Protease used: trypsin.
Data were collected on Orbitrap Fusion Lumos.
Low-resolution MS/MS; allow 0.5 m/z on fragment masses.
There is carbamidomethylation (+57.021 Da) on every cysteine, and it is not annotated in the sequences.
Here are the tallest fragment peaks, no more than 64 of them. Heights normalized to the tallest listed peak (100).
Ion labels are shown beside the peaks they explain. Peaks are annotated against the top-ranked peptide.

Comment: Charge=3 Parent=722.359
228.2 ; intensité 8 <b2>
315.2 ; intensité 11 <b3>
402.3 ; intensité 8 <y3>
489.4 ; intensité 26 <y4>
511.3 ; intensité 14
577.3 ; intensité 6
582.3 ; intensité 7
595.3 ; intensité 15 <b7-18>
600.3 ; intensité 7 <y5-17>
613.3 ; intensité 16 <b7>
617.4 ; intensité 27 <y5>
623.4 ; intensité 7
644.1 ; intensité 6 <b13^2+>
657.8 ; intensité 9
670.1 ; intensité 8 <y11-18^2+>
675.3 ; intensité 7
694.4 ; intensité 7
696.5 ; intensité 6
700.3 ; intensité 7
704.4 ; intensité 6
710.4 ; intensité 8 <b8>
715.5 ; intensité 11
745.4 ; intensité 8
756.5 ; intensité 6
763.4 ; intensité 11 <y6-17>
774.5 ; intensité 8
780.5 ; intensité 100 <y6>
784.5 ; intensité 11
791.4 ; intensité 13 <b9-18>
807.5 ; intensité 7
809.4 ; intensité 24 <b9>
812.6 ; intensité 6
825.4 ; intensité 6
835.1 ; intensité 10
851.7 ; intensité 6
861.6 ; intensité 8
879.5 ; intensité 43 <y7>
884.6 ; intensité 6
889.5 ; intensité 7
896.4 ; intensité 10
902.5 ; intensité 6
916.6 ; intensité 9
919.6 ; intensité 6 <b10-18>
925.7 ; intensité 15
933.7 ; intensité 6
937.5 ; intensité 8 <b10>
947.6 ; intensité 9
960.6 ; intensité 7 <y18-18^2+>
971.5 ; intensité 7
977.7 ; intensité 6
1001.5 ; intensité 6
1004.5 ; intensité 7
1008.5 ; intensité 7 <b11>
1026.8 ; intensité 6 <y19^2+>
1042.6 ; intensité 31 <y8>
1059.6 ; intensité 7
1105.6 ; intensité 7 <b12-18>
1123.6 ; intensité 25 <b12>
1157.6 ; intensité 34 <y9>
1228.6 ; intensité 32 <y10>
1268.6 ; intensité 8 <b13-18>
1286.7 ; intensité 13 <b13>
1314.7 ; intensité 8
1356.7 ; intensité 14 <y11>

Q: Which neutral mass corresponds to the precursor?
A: Result 2164.055 Da; calc: (m/z − 1.00728) × 3.

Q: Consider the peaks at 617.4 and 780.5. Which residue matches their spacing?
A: Observed 163.1, residue mass 163.1, matched to tyrosine (Y).

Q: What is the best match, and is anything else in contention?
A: INSPGGSPVQADYVYQSINR
Match probability: 0.99